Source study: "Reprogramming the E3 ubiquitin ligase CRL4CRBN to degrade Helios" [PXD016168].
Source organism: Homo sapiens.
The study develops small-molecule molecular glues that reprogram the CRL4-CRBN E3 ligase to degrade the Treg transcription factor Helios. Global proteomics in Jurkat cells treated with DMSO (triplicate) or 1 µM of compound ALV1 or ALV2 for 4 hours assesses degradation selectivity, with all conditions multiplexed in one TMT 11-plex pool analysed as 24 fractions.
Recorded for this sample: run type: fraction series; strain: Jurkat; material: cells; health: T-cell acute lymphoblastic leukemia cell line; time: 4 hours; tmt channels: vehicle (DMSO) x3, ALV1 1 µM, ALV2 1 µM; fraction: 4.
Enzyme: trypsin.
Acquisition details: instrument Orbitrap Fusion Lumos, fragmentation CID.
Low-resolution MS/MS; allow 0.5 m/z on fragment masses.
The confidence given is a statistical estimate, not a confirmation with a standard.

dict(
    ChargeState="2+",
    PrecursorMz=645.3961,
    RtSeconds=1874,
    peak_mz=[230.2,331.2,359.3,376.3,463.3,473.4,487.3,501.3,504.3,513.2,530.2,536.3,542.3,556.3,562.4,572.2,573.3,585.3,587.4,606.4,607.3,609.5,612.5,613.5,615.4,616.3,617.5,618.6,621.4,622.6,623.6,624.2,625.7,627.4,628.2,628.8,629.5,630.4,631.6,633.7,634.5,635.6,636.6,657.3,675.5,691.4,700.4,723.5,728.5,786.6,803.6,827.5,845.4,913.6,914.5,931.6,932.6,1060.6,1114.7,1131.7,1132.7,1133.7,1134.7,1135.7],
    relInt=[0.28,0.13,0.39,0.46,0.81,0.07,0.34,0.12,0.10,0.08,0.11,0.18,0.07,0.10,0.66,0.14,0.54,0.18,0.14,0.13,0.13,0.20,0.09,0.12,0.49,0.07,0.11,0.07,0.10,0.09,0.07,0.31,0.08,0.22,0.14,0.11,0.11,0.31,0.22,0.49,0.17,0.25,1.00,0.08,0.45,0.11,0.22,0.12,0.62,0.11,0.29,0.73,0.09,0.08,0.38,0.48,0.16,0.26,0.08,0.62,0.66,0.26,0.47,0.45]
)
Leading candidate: (+229.16)-EQQLVSK(+229.16)
Certainty: 99%
Modified residues: a TMT 6/10/11-plex tag on the N-terminus and a TMT 6/10/11-plex tag on K7 | Elemental formula: C51[13C]8H102N12[15N]2O17 | Monoisotopic mass: 1288.7756 Da | Precursor error: +1.6 ppm | Matched intensity: 46% | Cleavages seen: 6 of 6 | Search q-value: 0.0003 | Protein match: Transmembrane and coiled-coil domain-containing protein 6 (TMCO6, Q96DC7) | Neutral mass: 1288.778 Da | Order taken from the database: none
Explained peaks: 376.3 is y1, 463.3 is y2, 562.4 is y3, 675.5 is y4, 803.6 is y5, 931.6 is y6, 359.3 is b1, 487.3 is b2, 615.4 is b3, 728.5 is b4, 827.5 is b5, 914.5 is b6, 913.6 is y6-H2O, 331.2 is a1, 587.4 is a3, 636.6 is parent-H2O^2+, 616.3 is b3 M+1, 932.6 is y6 M+1